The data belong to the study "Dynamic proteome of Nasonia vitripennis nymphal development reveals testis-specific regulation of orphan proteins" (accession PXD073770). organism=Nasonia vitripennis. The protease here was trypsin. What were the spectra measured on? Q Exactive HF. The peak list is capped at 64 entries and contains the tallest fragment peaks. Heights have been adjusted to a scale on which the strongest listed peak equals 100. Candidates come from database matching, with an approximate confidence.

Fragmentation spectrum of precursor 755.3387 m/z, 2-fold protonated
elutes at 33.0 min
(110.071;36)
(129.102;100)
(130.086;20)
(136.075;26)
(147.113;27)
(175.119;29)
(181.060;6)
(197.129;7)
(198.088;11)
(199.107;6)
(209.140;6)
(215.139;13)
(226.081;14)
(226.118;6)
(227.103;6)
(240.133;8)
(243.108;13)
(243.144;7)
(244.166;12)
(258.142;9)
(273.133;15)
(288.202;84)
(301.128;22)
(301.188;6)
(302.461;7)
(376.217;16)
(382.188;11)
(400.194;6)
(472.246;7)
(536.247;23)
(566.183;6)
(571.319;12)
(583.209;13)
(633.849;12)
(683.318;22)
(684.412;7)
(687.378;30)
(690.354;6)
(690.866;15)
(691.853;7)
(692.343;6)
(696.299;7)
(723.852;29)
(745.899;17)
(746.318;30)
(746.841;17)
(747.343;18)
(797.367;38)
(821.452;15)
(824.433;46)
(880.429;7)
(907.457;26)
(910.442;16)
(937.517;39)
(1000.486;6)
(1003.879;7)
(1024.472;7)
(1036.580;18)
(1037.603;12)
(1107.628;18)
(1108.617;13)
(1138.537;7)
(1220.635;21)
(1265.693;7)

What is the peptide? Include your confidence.
QNENNLNFC[+57.0215]TQK
Certainty: high

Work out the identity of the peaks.
* 129.102 = y1-H2O+
* 130.086 = y1-NH3+
* 147.113 = y1+
* 226.081 = b2-NH3+
* 243.108 = b2+
* 258.142 = y2-NH3+
* 376.217 = y3+
* 536.247 = y4+
* 583.209 = b5-NH3+
* 683.318 = y5+
* 696.299 = b6-NH3+
* 746.841 = parent-NH3++
* 747.343 = parent-NH3++ iso1
* 797.367 = y6+
* 910.442 = y7+
* 1024.472 = y8+
* 1138.537 = y9+
Looks chimeric with: KNSAAVLHGINDLR (2+), giving y1+ 175.119, b2+ 243.144, y2+ 288.202, b5+ 472.246, b6+ 571.319, y6+ 687.378, y7+ 824.433, y8+ 937.517, y9+ 1036.580, y10+ 1107.628, b12+ 1220.635, y12+ 1265.693